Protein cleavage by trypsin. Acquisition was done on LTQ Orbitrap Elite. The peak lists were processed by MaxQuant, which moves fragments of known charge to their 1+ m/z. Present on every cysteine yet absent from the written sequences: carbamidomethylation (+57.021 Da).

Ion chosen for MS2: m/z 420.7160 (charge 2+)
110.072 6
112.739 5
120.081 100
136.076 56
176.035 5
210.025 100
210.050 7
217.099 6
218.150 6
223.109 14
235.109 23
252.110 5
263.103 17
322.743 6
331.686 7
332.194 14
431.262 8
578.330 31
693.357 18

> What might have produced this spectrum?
{"FDFVNAK": 0.99}

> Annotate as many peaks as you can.
120.081 → Imm-F
218.150 → y2
235.109 → a2
263.103 → b2
332.194 → y3
431.262 → y4
578.330 → y5
693.357 → y6